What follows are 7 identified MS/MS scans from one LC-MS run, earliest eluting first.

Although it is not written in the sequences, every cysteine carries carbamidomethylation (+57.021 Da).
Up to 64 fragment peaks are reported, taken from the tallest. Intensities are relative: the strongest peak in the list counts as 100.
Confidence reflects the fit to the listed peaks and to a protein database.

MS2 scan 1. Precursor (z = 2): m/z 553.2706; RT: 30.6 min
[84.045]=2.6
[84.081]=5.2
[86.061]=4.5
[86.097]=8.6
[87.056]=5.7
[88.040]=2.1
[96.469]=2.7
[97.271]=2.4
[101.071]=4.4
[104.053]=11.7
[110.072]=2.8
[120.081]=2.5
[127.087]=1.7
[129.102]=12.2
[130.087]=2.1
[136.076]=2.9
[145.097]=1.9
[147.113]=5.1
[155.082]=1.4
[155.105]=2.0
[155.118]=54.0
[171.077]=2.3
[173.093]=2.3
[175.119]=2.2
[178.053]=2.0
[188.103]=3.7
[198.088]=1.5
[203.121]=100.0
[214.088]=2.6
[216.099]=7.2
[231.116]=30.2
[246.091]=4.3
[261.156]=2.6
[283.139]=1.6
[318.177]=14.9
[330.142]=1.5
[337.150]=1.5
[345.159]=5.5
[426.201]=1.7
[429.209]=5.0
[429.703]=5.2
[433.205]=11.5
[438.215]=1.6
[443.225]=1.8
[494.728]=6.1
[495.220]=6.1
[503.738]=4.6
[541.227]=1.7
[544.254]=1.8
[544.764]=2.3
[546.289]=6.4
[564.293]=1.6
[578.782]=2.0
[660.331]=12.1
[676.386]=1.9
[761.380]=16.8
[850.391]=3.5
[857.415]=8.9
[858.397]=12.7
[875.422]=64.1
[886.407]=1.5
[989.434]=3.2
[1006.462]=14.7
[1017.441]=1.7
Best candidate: VMNTNIDGNK, confident
Modified residues: none
Formula: C44H76N14O17S
Calculated mass: 1104.5234 Da
Error: +3.0 ppm
Source protein: Small ribosomal subunit protein uS13 (WBGene00277091, A0A454XYS4)
Position in protein: 16-25
Species: Pristionchus pacificus
Fragment ions: [(84.081, "immonium K-NH3"), (86.097, "immonium L/I"), (87.056, "immonium N"), (88.040, "immonium D"), (104.053, "immonium M"), (129.102, "y_1-H2O"), (130.087, "y_1-NH3"), (147.113, "y_1"), (188.103, "internal-NT-CO"), (198.088, "internal-NT-H2O"), (203.121, "a_2"), (216.099, "internal-NT"), (231.116, "b_2"), (246.091, "internal-MN"), (261.156, "y_2"), (318.177, "y_3"), (330.142, "internal-NTN"), (345.159, "b_3"), (429.209, "y_8-H2O^2"), (429.703, "y_8-NH3^2"), (433.205, "y_4"), (438.215, "y_8^2"), (443.225, "internal-NTNI"), (494.728, "y_9-H2O^2"), (495.220, "y_9-NH3^2"), (503.738, "y_9^2"), (546.289, "y_5"), (660.331, "y_6"), (761.380, "y_7"), (857.415, "y_8-H2O"), (858.397, "y_8-NH3"), (875.422, "y_8"), (989.434, "y_9-NH3"), (1006.462, "y_9")]

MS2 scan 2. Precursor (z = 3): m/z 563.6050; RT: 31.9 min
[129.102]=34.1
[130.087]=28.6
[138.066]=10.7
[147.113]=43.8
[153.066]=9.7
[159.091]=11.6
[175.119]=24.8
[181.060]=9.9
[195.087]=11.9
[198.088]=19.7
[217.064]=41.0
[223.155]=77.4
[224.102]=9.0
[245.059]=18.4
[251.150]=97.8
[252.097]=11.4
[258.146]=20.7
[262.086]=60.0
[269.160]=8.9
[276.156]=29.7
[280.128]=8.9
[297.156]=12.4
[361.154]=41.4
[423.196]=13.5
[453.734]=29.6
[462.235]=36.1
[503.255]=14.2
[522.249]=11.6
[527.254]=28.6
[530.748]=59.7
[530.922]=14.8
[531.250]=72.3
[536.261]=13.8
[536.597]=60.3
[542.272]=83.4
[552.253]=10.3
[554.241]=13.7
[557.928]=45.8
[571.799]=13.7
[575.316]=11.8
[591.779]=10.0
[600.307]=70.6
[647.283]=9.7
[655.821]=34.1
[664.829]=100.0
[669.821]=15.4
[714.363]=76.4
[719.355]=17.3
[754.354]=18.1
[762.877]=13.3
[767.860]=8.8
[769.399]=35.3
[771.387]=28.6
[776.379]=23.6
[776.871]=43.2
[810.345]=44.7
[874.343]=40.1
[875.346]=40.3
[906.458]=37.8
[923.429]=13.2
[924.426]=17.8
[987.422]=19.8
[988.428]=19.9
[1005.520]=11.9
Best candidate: M(ox)NVEGHVHGHIWEK, confident
Modified residues: oxidation on M1
Formula: C74H109N23O21S
Calculated mass: 1687.7889 Da
Error: +2.5 ppm
Fragment ions: [(129.102, "y_1-H2O"), (130.087, "y_1-NH3"), (147.113, "y_1"), (159.091, "immonium W"), (195.087, "internal-GH"), (198.088, "b_2-CH4SO"), (223.155, "internal-HI-CO"), (245.059, "b_2-NH3"), (251.150, "internal-HI"), (258.146, "y_2-H2O"), (262.086, "b_2"), (276.156, "y_2"), (297.156, "b_3-CH4SO"), (361.154, "b_3"), (423.196, "internal-VEGH"), (453.734, "y_7^2"), (462.235, "y_3"), (542.272, "parent-CH4SO^3"), (557.928, "parent-NH3^3"), (571.799, "y_9^2"), (575.316, "y_4"), (600.307, "y_10^2"), (655.821, "y_11-H2O^2"), (664.829, "y_11^2"), (714.363, "y_12^2"), (762.877, "y_13-NH3^2"), (769.399, "y_6"), (771.387, "y_13^2"), (906.458, "y_7"), (1005.520, "y_8")]

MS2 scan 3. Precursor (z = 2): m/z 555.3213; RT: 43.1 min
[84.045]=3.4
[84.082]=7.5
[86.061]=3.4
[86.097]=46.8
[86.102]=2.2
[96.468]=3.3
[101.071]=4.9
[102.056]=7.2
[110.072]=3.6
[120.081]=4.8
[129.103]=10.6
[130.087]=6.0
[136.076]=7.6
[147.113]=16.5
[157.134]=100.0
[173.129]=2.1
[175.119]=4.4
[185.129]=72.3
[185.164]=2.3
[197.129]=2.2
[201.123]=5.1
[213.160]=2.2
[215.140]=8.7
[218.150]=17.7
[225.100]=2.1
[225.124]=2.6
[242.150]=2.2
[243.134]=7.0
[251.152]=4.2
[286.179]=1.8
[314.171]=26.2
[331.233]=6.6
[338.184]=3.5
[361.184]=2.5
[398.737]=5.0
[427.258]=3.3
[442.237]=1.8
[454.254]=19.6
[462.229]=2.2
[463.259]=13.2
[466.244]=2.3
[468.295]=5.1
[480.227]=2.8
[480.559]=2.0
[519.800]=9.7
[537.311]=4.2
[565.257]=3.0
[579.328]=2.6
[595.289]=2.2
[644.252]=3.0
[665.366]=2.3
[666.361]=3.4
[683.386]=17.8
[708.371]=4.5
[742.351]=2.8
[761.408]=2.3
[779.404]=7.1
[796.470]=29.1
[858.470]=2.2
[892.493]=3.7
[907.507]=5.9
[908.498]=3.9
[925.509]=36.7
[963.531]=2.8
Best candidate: ALELQSHIAK, confident
Modified residues: none
Formula: C49H84N14O15
Calculated mass: 1108.6241 Da
Error: +3.6 ppm
Source protein: Acetyl-CoA carboxylase (WBGene00095227, A0A2A6CU41)
Position in protein: 2043-2052
Species: Pristionchus pacificus
Fragment ions: [(84.045, "immonium E-H2O"), (84.082, "immonium K-NH3"), (86.097, "immonium L/I"), (101.071, "immonium Q"), (102.056, "immonium E"), (110.072, "immonium H"), (129.103, "y_1-H2O"), (130.087, "y_1-NH3"), (147.113, "y_1"), (157.134, "a_2"), (185.129, "b_2"), (201.123, "y_2-NH3"), (215.140, "internal-LE-CO"), (218.150, "y_2"), (225.100, "internal-SH"), (225.124, "internal-LE-H2O"), (242.150, "internal-LQ"), (243.134, "internal-LE"), (251.152, "internal-HI"), (286.179, "a_3"), (314.171, "b_3"), (331.233, "y_3"), (338.184, "internal-SHI"), (398.737, "y_7^2"), (427.258, "b_4"), (454.254, "y_8-H2O^2"), (463.259, "y_8^2"), (466.244, "internal-LQSH"), (468.295, "y_4"), (519.800, "y_9^2"), (537.311, "b_5-H2O"), (665.366, "y_6-H2O"), (666.361, "y_6-NH3"), (683.386, "y_6"), (779.404, "b_7"), (796.470, "y_7"), (892.493, "b_8"), (907.507, "y_8-H2O"), (908.498, "y_8-NH3"), (925.509, "y_8"), (963.531, "b_9")]

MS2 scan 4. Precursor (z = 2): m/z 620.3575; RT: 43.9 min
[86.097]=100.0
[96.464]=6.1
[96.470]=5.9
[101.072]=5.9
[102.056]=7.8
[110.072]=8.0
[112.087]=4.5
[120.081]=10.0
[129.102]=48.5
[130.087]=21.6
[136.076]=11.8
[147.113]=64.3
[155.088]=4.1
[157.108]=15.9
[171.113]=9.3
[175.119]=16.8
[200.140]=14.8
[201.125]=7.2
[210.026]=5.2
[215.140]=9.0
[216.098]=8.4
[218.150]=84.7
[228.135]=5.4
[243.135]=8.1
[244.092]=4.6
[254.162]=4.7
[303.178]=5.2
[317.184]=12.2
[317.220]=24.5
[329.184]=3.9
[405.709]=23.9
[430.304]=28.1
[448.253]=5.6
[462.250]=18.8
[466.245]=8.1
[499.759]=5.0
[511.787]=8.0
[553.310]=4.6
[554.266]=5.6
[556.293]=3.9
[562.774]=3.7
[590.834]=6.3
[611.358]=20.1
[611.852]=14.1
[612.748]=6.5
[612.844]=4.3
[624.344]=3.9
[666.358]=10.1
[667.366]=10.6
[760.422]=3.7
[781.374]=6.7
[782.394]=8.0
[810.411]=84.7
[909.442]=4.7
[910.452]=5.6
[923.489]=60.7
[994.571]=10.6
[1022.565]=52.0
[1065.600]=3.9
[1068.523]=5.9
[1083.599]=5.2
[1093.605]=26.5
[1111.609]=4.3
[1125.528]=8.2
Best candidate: RPAEVAADIVAK, confident
Modified residues: none
Formula: C54H94N16O17
Calculated mass: 1238.6983 Da
Error: +1.7 ppm
Source protein: Probable arginine--tRNA ligase, cytoplasmic (WBGene00109464, A0A454XR76)
Position in protein: 236-247
Species: Pristionchus pacificus
Fragment ions: [(86.097, "immonium L/I"), (102.056, "immonium E"), (112.087, "immonium R-NH3"), (129.102, "y_1-H2O"), (130.087, "y_1-NH3"), (147.113, "y_1"), (171.113, "internal-VA"), (200.140, "y_2-H2O"), (201.125, "y_2-NH3"), (218.150, "y_2"), (254.162, "b_2"), (317.220, "y_3"), (405.709, "b_8^2"), (430.304, "y_4"), (462.250, "b_9^2"), (511.787, "b_10^2"), (553.310, "b_5"), (611.358, "parent-H2O^2"), (611.852, "parent-NH3^2"), (624.344, "b_6"), (810.411, "b_8"), (923.489, "b_9"), (994.571, "a_10"), (1022.565, "b_10"), (1065.600, "y_11-H2O"), (1083.599, "y_11"), (1093.605, "b_11")]

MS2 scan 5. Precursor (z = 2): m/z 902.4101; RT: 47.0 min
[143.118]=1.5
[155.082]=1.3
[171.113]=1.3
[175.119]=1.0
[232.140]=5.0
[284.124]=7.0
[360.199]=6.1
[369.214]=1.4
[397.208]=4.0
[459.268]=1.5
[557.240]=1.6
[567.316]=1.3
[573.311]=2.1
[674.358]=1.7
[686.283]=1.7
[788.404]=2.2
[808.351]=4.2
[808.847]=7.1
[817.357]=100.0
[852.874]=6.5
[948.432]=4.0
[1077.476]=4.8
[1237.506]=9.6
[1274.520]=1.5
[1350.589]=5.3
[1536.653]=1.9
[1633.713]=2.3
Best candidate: VAPGELCECNTNVQGR, confident
Modified residues: only the fixed ones
Formula: C71H118N24O27S2
Calculated mass: 1802.8040 Da
Error: +0.9 ppm
Source protein: Uncharacterized protein (WBGene00104946, A0A8R1YFW3)
Position in protein: 719-734
Species: Pristionchus pacificus
Fragment ions: [(143.118, "a_2"), (155.082, "internal-PG"), (171.113, "b_2"), (175.119, "y_1"), (232.140, "y_2"), (284.124, "internal-PGE"), (360.199, "y_3"), (397.208, "internal-PGEL"), (459.268, "y_4"), (557.240, "internal-PGELC"), (567.316, "b_6"), (573.311, "y_5"), (674.358, "y_6"), (686.283, "internal-PGELCE"), (788.404, "y_7"), (808.351, "y_14-H2O^2"), (808.847, "y_14-NH3^2"), (817.357, "y_14^2"), (852.874, "y_15^2"), (948.432, "y_8"), (1077.476, "y_9"), (1237.506, "y_10"), (1350.589, "y_11"), (1536.653, "y_13"), (1633.713, "y_14")]

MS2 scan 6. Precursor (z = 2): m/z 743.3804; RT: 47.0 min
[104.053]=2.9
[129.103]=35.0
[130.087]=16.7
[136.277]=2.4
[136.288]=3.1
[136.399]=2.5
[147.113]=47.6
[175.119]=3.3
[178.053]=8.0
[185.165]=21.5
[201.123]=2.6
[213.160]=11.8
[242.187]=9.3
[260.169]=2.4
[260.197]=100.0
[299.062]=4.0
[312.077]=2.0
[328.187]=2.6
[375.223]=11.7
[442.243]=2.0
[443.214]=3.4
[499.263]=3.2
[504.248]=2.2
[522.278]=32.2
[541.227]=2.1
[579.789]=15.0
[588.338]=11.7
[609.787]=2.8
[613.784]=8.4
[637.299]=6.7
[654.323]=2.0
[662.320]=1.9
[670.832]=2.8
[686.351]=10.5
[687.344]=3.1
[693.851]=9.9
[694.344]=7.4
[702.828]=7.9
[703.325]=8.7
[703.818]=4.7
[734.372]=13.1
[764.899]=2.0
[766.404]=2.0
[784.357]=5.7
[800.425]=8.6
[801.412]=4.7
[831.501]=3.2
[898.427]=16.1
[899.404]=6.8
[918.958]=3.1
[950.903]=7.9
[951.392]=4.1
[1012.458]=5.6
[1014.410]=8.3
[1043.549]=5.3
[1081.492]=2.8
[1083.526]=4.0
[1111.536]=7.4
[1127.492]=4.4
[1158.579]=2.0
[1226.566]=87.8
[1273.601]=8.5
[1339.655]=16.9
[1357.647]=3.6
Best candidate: VLDDSRPDNVDLK, confident
Modified residues: none
Formula: C62H104N18O24
Calculated mass: 1484.7471 Da
Error: -0.6 ppm
Source protein: T-complex protein 1 subunit delta (WBGene00100829, A0A2A6D417)
Position in protein: 260-272
Species: Pristionchus pacificus
Fragment ions: [(129.103, "y_1-H2O"), (130.087, "y_1-NH3"), (147.113, "y_1"), (185.165, "a_2"), (213.160, "b_2"), (242.187, "y_2-H2O"), (260.197, "y_2"), (328.187, "b_3"), (375.223, "y_3"), (443.214, "b_4"), (522.278, "y_9^2"), (541.227, "internal-PDNVD"), (579.789, "y_10^2"), (588.338, "y_5"), (613.784, "b_11^2"), (637.299, "y_11^2"), (686.351, "b_6"), (693.851, "y_12^2"), (734.372, "parent-H2O^2"), (800.425, "y_7"), (898.427, "b_8"), (1012.458, "b_9"), (1043.549, "y_9"), (1111.536, "b_10"), (1158.579, "y_10"), (1226.566, "b_11"), (1273.601, "y_11"), (1339.655, "b_12")]

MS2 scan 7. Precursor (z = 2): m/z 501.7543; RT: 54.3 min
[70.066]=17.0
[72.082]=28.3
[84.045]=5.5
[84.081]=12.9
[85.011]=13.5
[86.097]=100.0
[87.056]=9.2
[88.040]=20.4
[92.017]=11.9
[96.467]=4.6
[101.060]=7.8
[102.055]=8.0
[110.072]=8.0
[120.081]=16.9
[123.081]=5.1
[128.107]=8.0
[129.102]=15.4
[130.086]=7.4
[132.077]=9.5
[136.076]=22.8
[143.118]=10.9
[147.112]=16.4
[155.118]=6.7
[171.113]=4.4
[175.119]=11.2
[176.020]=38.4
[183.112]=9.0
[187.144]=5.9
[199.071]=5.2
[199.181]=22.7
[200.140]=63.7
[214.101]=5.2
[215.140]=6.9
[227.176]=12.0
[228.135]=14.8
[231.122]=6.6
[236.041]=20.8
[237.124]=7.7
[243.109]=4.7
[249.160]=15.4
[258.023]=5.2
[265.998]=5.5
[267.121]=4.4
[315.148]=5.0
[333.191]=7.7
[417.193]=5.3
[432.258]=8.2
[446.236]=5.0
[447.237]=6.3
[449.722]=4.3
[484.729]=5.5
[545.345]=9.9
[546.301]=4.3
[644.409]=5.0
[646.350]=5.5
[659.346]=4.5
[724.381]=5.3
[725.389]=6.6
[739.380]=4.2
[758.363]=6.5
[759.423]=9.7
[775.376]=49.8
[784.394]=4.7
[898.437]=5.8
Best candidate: NLGGDVNWK, confident
Modified residues: none
Formula: C44H67N13O14
Calculated mass: 1001.4930 Da
Error: +1.0 ppm
Source protein: Alkylglycerone-phosphate synthase (WBGene00092463, A0A2A6CE24)
Position in protein: 33-41
Species: Pristionchus pacificus
Fragment ions: [(72.082, "immonium V"), (84.081, "immonium K-NH3"), (86.097, "immonium L/I"), (87.056, "a_1"), (88.040, "immonium D"), (129.102, "y_1-H2O"), (130.086, "y_1-NH3"), (147.112, "y_1"), (200.140, "a_2"), (228.135, "b_2"), (333.191, "y_2"), (447.237, "y_3"), (546.301, "y_4"), (775.376, "y_7")]

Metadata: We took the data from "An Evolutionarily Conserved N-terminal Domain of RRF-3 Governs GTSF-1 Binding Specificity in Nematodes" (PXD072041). Organisms in this study: Caenorhabditis briggsae and Pristionchus pacificus. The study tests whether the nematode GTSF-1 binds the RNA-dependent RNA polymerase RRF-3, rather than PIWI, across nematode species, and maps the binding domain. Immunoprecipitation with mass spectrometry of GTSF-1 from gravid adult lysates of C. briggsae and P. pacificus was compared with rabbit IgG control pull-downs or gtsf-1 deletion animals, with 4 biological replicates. Gravid adult lysate immunoprecipitation; short SDS-PAGE run, in-gel trypsin digestion, StageTip desalting; nano-LC C18 94 min gradient on Q Exactive Plus, top 10 data-dependent acquisition, label-free quantification with MaxQuant. Recorded for this sample: material: whole animals (gravid adults); genotype: wild type; treatment: IgG control (rabbit IgG); time: adult; extract: immunoprecipitation. enzyme=trypsin. The peptide ions were fragmented by HCD; the mass spectrometer was Q Exactive Plus.